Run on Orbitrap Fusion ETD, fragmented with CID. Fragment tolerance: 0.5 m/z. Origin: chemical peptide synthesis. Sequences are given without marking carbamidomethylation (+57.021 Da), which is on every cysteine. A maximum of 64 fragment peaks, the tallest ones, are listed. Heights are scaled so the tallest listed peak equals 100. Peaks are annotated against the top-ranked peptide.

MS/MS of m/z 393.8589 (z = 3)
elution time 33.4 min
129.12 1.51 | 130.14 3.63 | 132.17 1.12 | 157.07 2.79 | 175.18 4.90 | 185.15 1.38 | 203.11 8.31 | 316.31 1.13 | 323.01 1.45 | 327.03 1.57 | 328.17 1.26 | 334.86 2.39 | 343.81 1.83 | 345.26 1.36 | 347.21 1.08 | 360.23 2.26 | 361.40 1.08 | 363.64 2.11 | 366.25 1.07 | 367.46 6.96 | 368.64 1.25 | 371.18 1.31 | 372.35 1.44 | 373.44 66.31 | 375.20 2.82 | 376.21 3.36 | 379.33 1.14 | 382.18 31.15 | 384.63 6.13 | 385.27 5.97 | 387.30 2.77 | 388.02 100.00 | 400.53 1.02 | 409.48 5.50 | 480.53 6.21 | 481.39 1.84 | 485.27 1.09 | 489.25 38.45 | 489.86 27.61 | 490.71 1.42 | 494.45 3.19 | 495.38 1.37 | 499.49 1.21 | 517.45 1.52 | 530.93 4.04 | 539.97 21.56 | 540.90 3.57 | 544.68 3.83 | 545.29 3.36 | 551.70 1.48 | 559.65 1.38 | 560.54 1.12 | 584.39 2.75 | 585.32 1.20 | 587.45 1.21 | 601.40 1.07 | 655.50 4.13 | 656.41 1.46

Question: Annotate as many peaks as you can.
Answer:
  494.45 y4
  409.48 y6^2
  489.25 y7^2
  539.97 y8^2
  203.11 b2
  387.30 b6^2
  130.14 y1-17
  175.18 a2
  388.02 precursor-18^3
  495.38 y4 13C

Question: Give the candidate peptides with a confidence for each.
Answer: TTCWHSLFK
Confidence: 99%

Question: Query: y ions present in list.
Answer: y4, y6, y7 and y8.

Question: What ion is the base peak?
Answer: Identity of m/z 388.02: precursor-18^3 - the whole peptide after loss of water.

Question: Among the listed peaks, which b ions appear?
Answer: b2 and b6.

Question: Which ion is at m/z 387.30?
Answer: The annotation at m/z 387.30 is b6^2, which stands for the first 6 residues (TTCWHS), charge 2+.